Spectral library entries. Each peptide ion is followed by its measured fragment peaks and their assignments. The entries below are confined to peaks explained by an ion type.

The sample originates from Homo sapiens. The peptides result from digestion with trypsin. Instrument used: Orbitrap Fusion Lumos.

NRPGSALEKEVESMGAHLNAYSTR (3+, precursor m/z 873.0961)
1436.646 / 347 y13 | 1307.599 / 619 y12
1089.544 / 969 y10 | 1082.553 / 392 b10
961.471 / 770 y8 | 897.433 / 325 b17^2
867.428 / 665 precursor-NH3^3 | 825.423 / 999 b8
824.421 / 771 y7 | 711.344 / 970 y6
696.378 / 483 b7 | 610.794 / 263 y11^2
597.300 / 282 y5 | 541.785 / 367 b10^2
533.280 / 269 b10-NH3^2 | 481.244 / 363 y8^2
271.151 / 519 b2 | 254.122 / 308 b2-NH3
175.119 / 349 y1
ID confidence: very high, 99%

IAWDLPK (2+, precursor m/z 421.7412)
729.395 / 531 y6 | 658.358 / 384 y5
641.339 / 29 y5-NH3 | 640.349 / 22 y5-H2O
486.233 / 45 b4 | 472.281 / 195 y4
373.151 / 411 int. AWD | 357.250 / 208 y3
321.169 / 57 y5-NH3^2 | 302.114 / 165 int. WD
258.124 / 82 int. AW | 244.166 / 999 y2
226.155 / 164 y2-H2O | 185.128 / 200 b2
159.091 / 201 imm W | 157.133 / 401 a2
147.112 / 149 y1 | 130.086 / 64 y1-NH3
129.102 / 174 y1-H2O
ID confidence: very high, 99%

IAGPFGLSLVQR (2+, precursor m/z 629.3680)
1073.601 / 445 y10 | 919.535 / 443 y8
772.466 / 999 y7 | 715.446 / 308 y6
602.361 / 565 y5 | 537.302 / 281 y10^2
515.329 / 140 y4 | 508.795 / 263 y9^2
302.151 / 120 int. GPF | 185.128 / 123 b2
175.119 / 118 y1 | 171.112 / 123 int. GL
157.133 / 193 a2 | 155.081 / 241 int. GP
127.086 / 250 int. GP-CO | 120.080 / 607 imm F
ID confidence: very high, 99%